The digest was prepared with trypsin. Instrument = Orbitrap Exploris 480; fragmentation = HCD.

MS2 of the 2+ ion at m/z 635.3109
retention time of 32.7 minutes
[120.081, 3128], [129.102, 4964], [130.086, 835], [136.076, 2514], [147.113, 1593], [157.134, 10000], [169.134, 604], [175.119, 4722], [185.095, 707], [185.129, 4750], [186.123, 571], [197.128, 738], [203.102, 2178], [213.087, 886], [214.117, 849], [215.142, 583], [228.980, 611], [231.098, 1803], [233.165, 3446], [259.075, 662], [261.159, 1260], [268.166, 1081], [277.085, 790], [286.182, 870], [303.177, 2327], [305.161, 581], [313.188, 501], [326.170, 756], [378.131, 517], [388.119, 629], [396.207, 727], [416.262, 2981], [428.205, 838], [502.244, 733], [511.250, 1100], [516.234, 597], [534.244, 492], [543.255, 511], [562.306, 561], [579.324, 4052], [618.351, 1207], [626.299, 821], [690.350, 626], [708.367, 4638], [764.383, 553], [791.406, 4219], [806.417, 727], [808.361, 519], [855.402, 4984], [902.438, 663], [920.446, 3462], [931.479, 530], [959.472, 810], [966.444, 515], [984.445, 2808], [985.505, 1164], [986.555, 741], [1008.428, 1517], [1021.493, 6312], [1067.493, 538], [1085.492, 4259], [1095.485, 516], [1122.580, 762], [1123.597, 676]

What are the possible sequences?
ALTEM[+15.9949]EYLQR [0.99]

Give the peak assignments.
136.08 → imm(Y)
157.13 → a2
175.12 → y1
185.13 → b2
203.10 → int. TE-CO
213.09 → int. TE-H2O
231.10 → int. TE
259.08 → int. EM[+15.9949]-H2O
268.17 → b3-H2O
277.09 → int. EM[+15.9949]
303.18 → y2
378.13 → int. TEM[+15.9949]
396.21 → y6-CH4SO++
416.26 → y3
428.21 → y6++
511.25 → y8-CH4SO++
534.24 → y8-H2O++
543.26 → y8++
579.32 → y4
626.30 → precursor-H2O++
690.35 → y5-H2O
708.37 → y5
791.41 → y6-CH4SO
855.40 → y6
920.45 → y7-CH4SO
966.44 → y7-H2O
984.45 → y7
1021.49 → y8-CH4SO
1085.49 → y8

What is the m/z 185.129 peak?
m/z: 185.129 | Ion: b2 | Description: the first 2 residues (AL), charge 1+

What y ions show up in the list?
y1, y2, y3, y4, y5, y6, y7 and y8.

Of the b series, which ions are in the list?
b2.

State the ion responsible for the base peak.
The ion a2 gives the peak at m/z 157.134; it corresponds to the first 2 residues (AL), charge 1+, minus CO.